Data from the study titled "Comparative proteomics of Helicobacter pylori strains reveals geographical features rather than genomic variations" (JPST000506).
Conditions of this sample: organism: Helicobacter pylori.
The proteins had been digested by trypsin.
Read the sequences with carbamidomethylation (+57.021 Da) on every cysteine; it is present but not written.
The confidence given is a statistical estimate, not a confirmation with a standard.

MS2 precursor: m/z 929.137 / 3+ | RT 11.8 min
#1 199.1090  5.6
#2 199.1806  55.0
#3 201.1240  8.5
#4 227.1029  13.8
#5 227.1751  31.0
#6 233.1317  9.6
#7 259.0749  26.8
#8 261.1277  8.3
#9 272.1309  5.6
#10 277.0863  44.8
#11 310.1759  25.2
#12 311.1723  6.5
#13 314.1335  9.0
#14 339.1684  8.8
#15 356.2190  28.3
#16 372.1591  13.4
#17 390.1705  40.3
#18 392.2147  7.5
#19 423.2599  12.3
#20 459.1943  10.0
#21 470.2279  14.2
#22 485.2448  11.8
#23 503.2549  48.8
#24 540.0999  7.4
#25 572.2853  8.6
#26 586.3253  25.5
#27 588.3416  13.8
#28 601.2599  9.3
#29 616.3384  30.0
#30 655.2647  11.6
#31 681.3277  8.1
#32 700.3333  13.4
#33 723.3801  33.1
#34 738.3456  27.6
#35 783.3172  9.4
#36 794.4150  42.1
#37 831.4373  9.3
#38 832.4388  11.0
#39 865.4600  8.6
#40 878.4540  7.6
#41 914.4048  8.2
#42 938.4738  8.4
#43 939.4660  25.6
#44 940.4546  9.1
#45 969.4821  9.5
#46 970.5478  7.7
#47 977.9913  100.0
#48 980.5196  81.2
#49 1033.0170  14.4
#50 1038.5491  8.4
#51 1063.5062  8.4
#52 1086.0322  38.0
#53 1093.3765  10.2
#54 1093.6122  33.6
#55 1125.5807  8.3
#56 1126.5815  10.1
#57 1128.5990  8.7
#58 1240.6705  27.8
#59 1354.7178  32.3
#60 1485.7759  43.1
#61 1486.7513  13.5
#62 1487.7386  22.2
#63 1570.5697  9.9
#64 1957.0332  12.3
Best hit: LLEM(ox)ISQPESGVMNFLSVAHYLYK, 0.99
Mods: oxidation on M4
Molecular formula: C127H197N29O37S2
Calculated mass: 2784.3867 Da
Bond coverage: 15 of 23
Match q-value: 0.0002
Stretches of unproven order: S6-Q7, P8-V12, S17-V18, Y23-K24
Assignments:
ion	m/z
PE-CO internal	199.1090
a2	199.1806
IS internal	201.1240
PE internal	227.1029
b2	227.1751
M(ox)I-CO internal	233.1317
EM(ox)-H2O internal	259.0749
M(ox)I internal	261.1277
EM(ox) internal	277.0863
y2	310.1759
PES internal	314.1335
b3	356.2190
LEM(ox)-H2O internal	372.1591
LEM(ox) internal	390.1705
y3	423.2599
PESGV internal	470.2279
b4-H2O	485.2448
b4	503.2549
y4	586.3253
a5	588.3416
b5	616.3384
y5	723.3801
y6	794.4150
b7	831.4373
y17-NH3++	969.4821
y17++	977.9913
y8	980.5196
y18-H2O++	1033.0170
y9	1093.6122
y10	1240.6705
y11	1354.7178
y12	1485.7759